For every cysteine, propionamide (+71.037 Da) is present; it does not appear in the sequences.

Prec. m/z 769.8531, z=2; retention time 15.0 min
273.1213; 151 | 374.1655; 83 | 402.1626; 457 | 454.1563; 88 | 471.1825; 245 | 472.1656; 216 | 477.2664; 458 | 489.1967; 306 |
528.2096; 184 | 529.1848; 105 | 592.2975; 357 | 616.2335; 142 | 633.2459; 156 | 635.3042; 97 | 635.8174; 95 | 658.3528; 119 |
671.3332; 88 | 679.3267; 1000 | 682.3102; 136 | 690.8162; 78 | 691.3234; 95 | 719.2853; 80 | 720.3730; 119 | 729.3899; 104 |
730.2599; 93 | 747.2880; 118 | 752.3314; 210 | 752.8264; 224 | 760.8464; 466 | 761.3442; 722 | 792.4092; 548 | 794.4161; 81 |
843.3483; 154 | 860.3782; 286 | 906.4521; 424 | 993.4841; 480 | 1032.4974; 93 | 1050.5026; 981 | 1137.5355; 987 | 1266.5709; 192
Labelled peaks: y5 477.2664; y6 +D 592.2975; y7 +S 679.3267; y8 +L 792.4092; y9 +N 906.4521; y10 +S 993.4841; y11 +G 1050.5026; y12 +S 1137.5355; y13 +E 1266.5709; y14^2+ +N 690.8162; b3 +TGN 273.1213; b4 +E 402.1626; b5 +S 489.1967; b7 +GS 633.2459; b8 +N 747.2880; b9 +L 860.3782; y11-H2O 1032.4974; y14-NH3^2+ 682.3102; b5-H2O 471.1825; b5-NH3 472.1656; b6-H2O 528.2096; b6-NH3 529.1848; b8-NH3 730.2599; b9-NH3 843.3483; a4 374.1655; precursor-H2O^2+ 760.8464; precursor-NH3^2+ 761.3442; y14^2+ iso1 691.3234
Candidate sequences:
  TGNESGSNLSDSGSVK (near certain)
Modified residues: none
Calculated monoisotopic mass: 1537.6856 Da
Mass error: +3.9 ppm
Intensity explained: 87%
Backbone bonds with an ion: 10 of 15
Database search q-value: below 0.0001
Protein match: CAP-Gly domain-containing linker protein 2 (CLIP2, Q9UDT6)
Order not shown by the fragments: T1-G2, S12-K16

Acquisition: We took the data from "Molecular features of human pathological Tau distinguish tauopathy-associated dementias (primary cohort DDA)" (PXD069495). Sample from Homo sapiens. Recorded for this sample: material: cerebral cortex; clinical group: chronic traumatic encephalopathy; extract: sarkosyl-insoluble fraction. Peptides were generated by digestion with trypsin. Instrument = timsTOF Pro.